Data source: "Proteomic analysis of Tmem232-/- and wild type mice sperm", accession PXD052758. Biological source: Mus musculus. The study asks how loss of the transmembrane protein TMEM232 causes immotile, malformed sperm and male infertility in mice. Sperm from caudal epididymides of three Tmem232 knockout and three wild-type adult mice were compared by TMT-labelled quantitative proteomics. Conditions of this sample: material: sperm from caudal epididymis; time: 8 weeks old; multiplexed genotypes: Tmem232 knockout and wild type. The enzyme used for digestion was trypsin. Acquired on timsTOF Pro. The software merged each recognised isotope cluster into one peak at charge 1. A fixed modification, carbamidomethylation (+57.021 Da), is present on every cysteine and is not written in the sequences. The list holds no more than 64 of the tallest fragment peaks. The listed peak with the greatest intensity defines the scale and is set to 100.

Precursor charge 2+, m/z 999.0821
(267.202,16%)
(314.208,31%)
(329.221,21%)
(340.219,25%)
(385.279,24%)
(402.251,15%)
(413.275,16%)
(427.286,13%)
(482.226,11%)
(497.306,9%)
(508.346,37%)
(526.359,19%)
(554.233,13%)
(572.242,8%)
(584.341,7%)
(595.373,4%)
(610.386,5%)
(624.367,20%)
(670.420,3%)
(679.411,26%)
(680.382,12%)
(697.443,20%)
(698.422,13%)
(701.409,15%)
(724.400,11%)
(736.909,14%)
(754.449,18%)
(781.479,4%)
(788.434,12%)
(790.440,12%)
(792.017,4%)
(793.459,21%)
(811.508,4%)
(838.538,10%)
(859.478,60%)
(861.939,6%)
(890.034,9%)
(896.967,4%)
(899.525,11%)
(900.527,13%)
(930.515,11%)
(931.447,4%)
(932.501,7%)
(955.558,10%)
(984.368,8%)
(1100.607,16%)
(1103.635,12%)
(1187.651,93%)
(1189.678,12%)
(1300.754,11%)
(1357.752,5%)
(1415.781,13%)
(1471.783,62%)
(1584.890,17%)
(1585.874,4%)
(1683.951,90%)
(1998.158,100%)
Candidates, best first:
1. TVIVLGGGISGLAASYHLIR, near certain
Mods: none
Elemental formula: C91H153N25O25
Monoisotopic mass: 1996.1469 Da
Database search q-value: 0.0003
Protein match: Protoporphyrinogen oxidase (Ppox, P51175)
Order not shown by the fragments: T1-I3, G8-I9, G11-L12, Y16-R20
Interpreted peaks: b3 314.208 | a4 385.279 | b4 413.275 | b5-18 508.346 | b5 526.359 | b8-18 679.411 | y5 701.409 | y6 788.434 | y7 859.478 | y8 930.515 | y10 1100.607 | y11 1187.651 | y13 1357.752 | y15 1471.783 | y16 1584.890 | y17 1683.951